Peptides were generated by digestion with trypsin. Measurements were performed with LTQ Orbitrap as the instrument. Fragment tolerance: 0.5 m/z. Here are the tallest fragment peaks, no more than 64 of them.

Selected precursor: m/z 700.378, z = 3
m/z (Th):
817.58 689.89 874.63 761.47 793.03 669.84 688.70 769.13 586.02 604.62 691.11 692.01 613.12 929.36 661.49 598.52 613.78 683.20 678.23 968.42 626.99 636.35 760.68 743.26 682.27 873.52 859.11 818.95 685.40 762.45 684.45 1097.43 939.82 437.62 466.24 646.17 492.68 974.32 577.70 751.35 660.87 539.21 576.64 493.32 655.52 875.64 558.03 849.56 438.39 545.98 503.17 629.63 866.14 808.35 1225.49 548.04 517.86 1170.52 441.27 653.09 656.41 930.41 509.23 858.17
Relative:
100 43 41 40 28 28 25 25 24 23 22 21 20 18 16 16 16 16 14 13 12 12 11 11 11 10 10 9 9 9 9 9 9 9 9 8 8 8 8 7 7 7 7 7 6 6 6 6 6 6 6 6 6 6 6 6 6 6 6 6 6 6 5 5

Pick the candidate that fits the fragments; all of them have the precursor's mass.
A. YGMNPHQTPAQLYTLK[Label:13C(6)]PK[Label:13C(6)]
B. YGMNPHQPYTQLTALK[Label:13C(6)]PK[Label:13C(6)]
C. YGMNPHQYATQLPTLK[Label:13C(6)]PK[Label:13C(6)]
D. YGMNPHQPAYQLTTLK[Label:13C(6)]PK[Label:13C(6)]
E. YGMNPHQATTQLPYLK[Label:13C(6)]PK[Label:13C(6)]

The answer is A.

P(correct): 99%
What each peak is:
* 598.52 = y(5)
* 761.47 = y(6)
* 874.63 = y(7)
* 586.02 = y(10) 2+
* 636.35 = y(11) 2+
* 769.13 = y(13) 2+
* 817.58 = y(14) 2+
* 968.42 = y(17) 2+
* 646.17 = y(17) 3+
* 466.24 = b(4)
* 929.36 = b(8)
* 1097.43 = b(10)
* 1225.49 = b(11)
* 669.84 = b(12) 2+
* 751.35 = b(13) 2+
* 682.27 = b(6)-H2O
* 683.20 = b(6)-NH3
* 660.87 = b(12)-H2O 2+
* 793.03 = b(14)-H2O 2+
* 762.45 = y(6) 13C
* 875.64 = y(7) 13C
* 930.41 = b(8) 13C